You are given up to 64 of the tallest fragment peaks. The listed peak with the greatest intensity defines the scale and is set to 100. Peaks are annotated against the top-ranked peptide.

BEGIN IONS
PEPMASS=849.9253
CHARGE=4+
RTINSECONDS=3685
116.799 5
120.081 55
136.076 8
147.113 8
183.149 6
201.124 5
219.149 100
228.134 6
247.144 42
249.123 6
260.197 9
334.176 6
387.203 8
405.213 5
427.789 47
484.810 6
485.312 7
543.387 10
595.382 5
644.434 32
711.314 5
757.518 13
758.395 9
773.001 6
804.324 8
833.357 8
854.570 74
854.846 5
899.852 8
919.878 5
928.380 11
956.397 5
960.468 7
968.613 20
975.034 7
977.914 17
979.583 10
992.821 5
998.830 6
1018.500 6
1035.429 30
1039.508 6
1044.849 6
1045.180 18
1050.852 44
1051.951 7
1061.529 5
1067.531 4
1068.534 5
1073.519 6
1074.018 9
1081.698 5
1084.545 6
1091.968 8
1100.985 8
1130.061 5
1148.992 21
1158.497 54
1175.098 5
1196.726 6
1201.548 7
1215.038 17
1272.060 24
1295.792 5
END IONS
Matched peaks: Imm-F at 120.081 | y1 at 147.113 | a2 at 219.149 | internal-IN at 228.134 | b2 at 247.144 | internal-TF at 249.123 | y2 at 260.197 | b3 at 334.176 | b4-H2O at 387.203 | b4 at 405.213 | y8 2+ at 427.789 | y9 2+ at 484.810 | y5 at 543.387 | internal-PLTGII at 595.382 | y6 at 644.434 | y7 at 757.518 | y8 at 854.570 | y25 3+ at 960.468 | y9 at 968.613 | b17 2+ at 977.914 | y28 3+ at 1050.852 | y10 at 1081.698 | b19 2+ at 1100.985 | b20 2+ at 1158.497 | y11 at 1196.726 | b21 2+ at 1215.038 | b22 2+ at 1272.060 | y12 at 1295.792
Putative peptide: FVSAIEGM(+15.99)HP(+15.99)NQEDHETFVDINPLTGIILK
Confidence: 0.25
Other possibilities: FVSAIEGM(+15.99)H(+15.99)PNQEDHETFVDINPLTGIILK (prob. 0.20); FVSAIEGM(+15.99)HPNQEDH(+15.99)ETFVDINPLTGIILK (prob. 0.20)
Neutral mass: 3395.672 Da

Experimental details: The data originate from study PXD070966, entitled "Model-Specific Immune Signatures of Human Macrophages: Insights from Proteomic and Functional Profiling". The sample material stems from Homo sapiens. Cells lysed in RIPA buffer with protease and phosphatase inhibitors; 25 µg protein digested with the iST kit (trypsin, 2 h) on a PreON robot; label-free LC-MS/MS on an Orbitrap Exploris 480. Sample details: material: PBMC-derived macrophages; treatment: IFN-gamma; dose: 10 ng/mL; time: 48 h; medium: RPMI-1640 with 5% human serum and M-CSF. The digesting enzyme was trypsin. Which instrument and fragmentation? Orbitrap Exploris 480 and HCD.